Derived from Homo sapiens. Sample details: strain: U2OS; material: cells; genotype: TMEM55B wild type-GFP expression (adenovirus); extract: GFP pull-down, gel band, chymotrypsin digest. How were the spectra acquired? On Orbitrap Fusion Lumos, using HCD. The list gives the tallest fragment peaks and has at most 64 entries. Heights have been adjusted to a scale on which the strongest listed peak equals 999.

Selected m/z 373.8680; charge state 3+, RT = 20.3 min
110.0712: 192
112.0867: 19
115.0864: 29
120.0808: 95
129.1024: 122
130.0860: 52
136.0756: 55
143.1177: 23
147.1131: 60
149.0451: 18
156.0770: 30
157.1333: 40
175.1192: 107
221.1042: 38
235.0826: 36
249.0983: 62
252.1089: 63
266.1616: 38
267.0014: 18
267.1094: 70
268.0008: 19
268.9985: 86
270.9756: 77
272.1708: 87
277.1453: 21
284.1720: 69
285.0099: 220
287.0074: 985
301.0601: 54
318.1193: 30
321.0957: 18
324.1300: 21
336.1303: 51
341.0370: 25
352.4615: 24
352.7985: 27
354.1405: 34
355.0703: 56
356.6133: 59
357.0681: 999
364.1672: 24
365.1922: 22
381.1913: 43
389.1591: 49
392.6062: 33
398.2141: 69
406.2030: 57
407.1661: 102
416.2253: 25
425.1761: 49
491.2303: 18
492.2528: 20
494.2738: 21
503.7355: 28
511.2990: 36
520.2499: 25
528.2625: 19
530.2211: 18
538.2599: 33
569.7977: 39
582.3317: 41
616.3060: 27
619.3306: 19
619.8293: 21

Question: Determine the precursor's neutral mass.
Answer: 1118.582 Da, where the mass equals 3 times (m/z − 1.00728).

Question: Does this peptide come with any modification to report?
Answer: No modifications to list.

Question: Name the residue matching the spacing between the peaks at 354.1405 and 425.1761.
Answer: A difference of 71.0356 is observed; it matches alanine (A), residue mass 71.0371.

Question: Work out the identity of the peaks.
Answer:
- 147.1131: y1 +K
- 284.1720: y2 +H
- 398.2141: y3 +N
- 511.2990: y4 +I
- 582.3317: y5 +A
- 267.1094: b2 +EH
- 354.1405: b3 +S
- 425.1761: b4 +A
- 538.2599: b5 +L
- 129.1024: y1-H2O
- 130.0860: y1-NH3
- 266.1616: y2-H2O
- 381.1913: y3-NH3
- 494.2738: y4-NH3
- 249.0983: b2-H2O
- 336.1303: b3-H2O
- 407.1661: b4-H2O
- 520.2499: b5-H2O
- 365.1922: internal-INH
- 110.0712: immonium H

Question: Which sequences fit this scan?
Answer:
- EHSALAINHK (near certain, 99%)